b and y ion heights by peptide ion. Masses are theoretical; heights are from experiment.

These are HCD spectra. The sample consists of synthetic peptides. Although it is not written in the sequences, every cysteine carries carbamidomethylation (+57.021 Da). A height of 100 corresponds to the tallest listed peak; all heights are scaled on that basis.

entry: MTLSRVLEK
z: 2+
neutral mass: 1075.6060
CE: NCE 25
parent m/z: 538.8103
#M/Z	I(rel) %	Annotation
147.113	82	y1
233.095	54	b2
276.155	42	y2
344.694	3	b6^2
346.180	3	b3
389.239	15	y3
401.236	3	b7^2
422.766	36	y7^2
433.212	3	b4
465.758	10	b8^2
473.290	57	y8^2
488.308	7	y4
589.313	11	b5
644.409	7	y5
688.381	17	b6
731.441	36	y6
801.465	53	b7
844.525	68	y7
930.508	100	b8
945.573	33	y8

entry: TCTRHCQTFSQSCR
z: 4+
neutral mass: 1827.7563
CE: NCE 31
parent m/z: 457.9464
#M/Z	I(rel) %	Annotation
168.078	2	y2^2
175.119	14	y1
211.594	5	y3^2
262.086	6	b2
315.466	3	b7^3
328.650	3	b5^2
335.150	21	y2
349.148	6	b8^3
408.666	8	b6^2
422.182	100	y3
427.182	11	b10^3
472.695	48	b7^2
519.234	5	b4
523.219	74	b8^2
550.240	23	y4
596.753	18	b9^2
637.272	25	y5
640.269	16	b10^2
656.293	10	b5
816.324	7	b6
944.383	3	b7

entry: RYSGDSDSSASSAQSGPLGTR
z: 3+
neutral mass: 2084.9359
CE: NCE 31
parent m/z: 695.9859
#M/Z	I(rel) %	Annotation
175.119	10	y1
272.166	8	y5^2
276.167	5	y2
290.130	2	b5^2
320.172	3	b2
333.188	27	y3
333.646	2	b6^2
391.159	11	b7^2
407.204	3	b3
408.222	3	y8^2
434.675	6	b8^2
443.741	2	y9^2
446.272	3	y4
464.225	3	b4
478.191	5	b9^2
513.710	8	b10^2
543.325	34	y5
557.226	8	b11^2
579.252	17	b5
600.346	77	y6
666.284	11	b6
687.378	100	y7
743.806	2	b15^2
781.311	34	b7
815.437	74	y8
868.343	19	b8
877.385	1	b18^2
886.474	35	y9
955.375	26	b9
973.506	29	y10
1026.412	33	b10
1060.538	27	y11
1113.444	13	b11
1131.575	5	y12
1200.476	8	b12
1218.607	2	y13
1271.513	13	b13
1543.625	3	b16

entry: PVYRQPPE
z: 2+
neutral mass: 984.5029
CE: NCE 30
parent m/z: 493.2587
#M/Z	I(rel) %	Annotation
197.128	27	b2
245.113	19	y2
322.679	24	b5^2
342.166	46	y3
371.206	26	b6^2
419.732	7	b7^2
444.732	10	y7^2
516.293	16	b4
626.326	10	y5
644.352	52	b5
789.389	100	y6
888.457	35	y7

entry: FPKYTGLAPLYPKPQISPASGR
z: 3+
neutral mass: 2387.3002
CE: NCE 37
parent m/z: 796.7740
#M/Z	I(rel) %	Annotation
175.119	14	y1
245.128	8	b2
373.223	6	b3
456.749	10	y9^2
487.262	13	y5
536.287	5	b4
574.294	21	y6
650.854	8	y12^2
687.378	20	y7
755.922	6	y14^2
815.437	13	y8
878.477	14	b8
912.490	100	y9
1040.585	11	y10
1088.614	5	b10
1137.637	59	y11
1300.701	9	y12
1510.838	22	y14
1581.875	5	y15